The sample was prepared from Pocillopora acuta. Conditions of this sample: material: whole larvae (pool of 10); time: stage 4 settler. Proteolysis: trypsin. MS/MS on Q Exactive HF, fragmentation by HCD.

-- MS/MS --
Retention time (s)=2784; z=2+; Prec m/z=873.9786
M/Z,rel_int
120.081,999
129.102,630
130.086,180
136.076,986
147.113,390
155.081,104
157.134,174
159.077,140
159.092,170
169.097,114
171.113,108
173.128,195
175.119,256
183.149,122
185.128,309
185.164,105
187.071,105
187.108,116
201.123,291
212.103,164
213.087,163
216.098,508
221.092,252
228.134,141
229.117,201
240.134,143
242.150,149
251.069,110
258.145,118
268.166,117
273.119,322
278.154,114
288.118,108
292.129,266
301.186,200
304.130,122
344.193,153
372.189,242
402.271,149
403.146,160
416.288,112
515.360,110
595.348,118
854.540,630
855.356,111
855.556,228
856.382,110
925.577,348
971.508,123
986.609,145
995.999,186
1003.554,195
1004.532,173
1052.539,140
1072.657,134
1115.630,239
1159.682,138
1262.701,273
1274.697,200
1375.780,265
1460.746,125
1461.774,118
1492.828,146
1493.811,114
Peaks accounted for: {"147.113": "y1", "416.288": "y4", "1115.630": "y10", "1262.701": "y11", "1375.780": "y12", "216.098": "b2", "273.119": "b3", "372.189": "b4", "129.102": "y1-H2O", "130.086": "y1-NH3", "344.193": "a4", "240.134": "internal TGV-H2O", "258.145": "internal TGV", "120.081": "Imm-F"}
Candidates: {"NTGVLFETDILQVGIK": "highly likely, 90%"}
Calculated mass: 1745.9564 Da
Error: -7.8 ppm
Backbone bonds with an ion: 7 of 15
Precursor neutral mass: 1745.943 Da